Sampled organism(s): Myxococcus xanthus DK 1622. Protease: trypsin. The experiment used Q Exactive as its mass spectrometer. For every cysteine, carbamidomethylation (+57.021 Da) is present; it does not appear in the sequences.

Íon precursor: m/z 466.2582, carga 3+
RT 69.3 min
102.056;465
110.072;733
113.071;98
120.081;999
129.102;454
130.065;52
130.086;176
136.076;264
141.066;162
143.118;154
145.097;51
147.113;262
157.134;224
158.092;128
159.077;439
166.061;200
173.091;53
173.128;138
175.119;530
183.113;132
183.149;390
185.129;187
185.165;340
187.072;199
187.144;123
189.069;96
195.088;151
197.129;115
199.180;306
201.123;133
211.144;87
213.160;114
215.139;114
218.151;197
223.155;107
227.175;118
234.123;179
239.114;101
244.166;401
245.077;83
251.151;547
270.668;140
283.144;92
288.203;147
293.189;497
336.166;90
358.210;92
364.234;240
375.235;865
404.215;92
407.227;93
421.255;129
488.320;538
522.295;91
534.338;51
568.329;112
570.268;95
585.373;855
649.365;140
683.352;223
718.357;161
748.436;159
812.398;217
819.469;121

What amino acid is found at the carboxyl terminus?
It is arginine (R).

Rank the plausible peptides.
IHLGFDEPISLR, very high, 99%

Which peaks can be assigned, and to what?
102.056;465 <immonium E>
110.072;733 <immonium H>
113.071;98 <?>
120.081;999 <immonium F>
129.102;454 <?>
130.065;52 <?>
130.086;176 <?>
136.076;264 <?>
141.066;162 <?>
143.118;154 <?>
145.097;51 <?>
147.113;262 <?>
157.134;224 <?>
158.092;128 <y1-NH3>
159.077;439 <?>
166.061;200 <?>
173.091;53 <?>
173.128;138 <internal-IS-CO>
175.119;530 <y1>
183.113;132 <internal-IS-H2O>
183.149;390 <internal-PI-CO>
185.129;187 <?>
185.165;340 <?>
187.072;199 <?>
187.144;123 <?>
189.069;96 <?>
195.088;151 <?>
197.129;115 <?>
199.180;306 <?>
201.123;133 <internal-IS>
211.144;87 <internal-PI>
213.160;114 <?>
215.139;114 <?>
218.151;197 <?>
223.155;107 <a2>
227.175;118 <?>
234.123;179 <?>
239.114;101 <?>
244.166;401 <?>
245.077;83 <internal-DE>
251.151;547 <b2>
270.668;140 <?>
283.144;92 <?>
288.203;147 <y2>
293.189;497 <y5^2>
336.166;90 <?>
358.210;92 <y3-NH3>
364.234;240 <b3>
375.235;865 <y3>
404.215;92 <?>
407.227;93 <?>
421.255;129 <b4>
488.320;538 <y4>
522.295;91 <?>
534.338;51 <?>
568.329;112 <b5>
570.268;95 <?>
585.373;855 <y5>
649.365;140 <?>
683.352;223 <b6>
718.357;161 <?>
748.436;159 <?>
812.398;217 <b7>
819.469;121 <?>